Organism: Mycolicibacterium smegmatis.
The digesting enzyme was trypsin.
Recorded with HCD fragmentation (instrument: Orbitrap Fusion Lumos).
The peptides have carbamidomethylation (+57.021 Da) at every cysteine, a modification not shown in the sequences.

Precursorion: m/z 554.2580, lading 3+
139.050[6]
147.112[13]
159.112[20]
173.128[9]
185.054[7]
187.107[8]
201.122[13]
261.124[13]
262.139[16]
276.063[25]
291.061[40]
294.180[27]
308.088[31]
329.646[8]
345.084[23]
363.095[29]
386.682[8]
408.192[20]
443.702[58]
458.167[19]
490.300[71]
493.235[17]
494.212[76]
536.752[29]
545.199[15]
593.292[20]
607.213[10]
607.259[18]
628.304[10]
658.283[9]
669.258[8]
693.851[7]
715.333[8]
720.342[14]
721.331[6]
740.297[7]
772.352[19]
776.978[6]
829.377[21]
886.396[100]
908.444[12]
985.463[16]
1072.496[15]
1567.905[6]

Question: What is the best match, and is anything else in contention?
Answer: CDSIISVGGGSSHDAAK (prob. 99%)

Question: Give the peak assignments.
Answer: y10 at 886.396; y10(2+) at 443.702; y12(2+) at 536.752; b3 at 363.095; b2 at 276.063; b3-H2O at 345.084; y9 at 829.377; internal SV-CO at 159.112; y13(2+) at 593.292; b4-H2O at 458.167; y8 at 772.352; y11(2+) at 493.235; y11 at 985.463; y12 at 1072.496; y1 at 147.112; y2-NH3 at 201.122; y6 at 628.304; b6-H2O at 658.283; y8(2+) at 386.682; y7 at 715.333; internal SV at 187.107

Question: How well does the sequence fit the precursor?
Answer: Theory gives m/z 554.2580; the error is then 0.0 ppm.

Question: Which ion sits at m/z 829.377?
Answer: For m/z 829.377, the assignment is y9: the last 9 residues (GGSSHDAAK), charge 1+.